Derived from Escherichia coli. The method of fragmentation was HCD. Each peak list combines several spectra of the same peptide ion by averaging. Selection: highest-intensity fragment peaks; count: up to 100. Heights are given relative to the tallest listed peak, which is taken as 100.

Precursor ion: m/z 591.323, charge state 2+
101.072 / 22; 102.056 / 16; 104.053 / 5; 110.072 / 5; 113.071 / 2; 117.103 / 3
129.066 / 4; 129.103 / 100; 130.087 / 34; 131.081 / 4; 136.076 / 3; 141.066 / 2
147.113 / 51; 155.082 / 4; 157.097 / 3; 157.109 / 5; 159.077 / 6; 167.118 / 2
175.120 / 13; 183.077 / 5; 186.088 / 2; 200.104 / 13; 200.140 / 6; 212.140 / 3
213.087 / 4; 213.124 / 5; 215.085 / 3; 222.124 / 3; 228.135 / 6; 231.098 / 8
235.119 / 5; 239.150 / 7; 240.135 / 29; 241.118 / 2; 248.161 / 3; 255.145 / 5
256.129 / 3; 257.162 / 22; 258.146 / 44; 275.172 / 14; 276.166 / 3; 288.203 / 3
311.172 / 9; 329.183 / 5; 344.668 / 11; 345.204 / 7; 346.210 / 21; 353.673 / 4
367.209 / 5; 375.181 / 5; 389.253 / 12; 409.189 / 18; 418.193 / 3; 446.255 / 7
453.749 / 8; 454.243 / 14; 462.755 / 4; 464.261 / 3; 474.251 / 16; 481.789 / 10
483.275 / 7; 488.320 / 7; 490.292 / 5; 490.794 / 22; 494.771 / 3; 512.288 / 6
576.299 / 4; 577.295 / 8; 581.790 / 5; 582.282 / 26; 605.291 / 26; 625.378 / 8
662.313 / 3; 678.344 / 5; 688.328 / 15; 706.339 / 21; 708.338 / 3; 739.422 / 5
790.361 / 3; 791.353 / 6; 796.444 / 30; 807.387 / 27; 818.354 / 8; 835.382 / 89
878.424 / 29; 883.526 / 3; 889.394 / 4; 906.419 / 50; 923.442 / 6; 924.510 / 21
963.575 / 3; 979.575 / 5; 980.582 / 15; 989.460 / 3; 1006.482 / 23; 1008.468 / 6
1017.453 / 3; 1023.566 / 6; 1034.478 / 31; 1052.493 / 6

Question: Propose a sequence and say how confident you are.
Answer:
1. GTVQGNHVTIR, confident

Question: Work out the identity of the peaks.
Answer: 175.120 = y1, 288.203 = y2, 389.253 = y3, 488.320 = y4, 625.378 = y5, 739.422 = y6, 796.444 = y7, 924.510 = y8, 462.755 = y8++, 1023.566 = y9, 512.288 = y9++, 159.077 = b2, 258.146 = b3, 157.109 = y1-H2O, 453.749 = y8-H2O++, 454.243 = y8-NH3++, 141.066 = b2-H2O, 240.135 = b3-H2O, 131.081 = a2, 101.072 = imm(Q), 110.072 = imm(H)

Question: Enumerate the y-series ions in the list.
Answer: y1, y2, y3, y4, y5, y6, y7, y8 and y9.

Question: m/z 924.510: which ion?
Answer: m/z: 924.510 | Ion: y8 | Description: the last 8 residues (QGNHVTIR), charge 1+

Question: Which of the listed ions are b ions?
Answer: b2 and b3.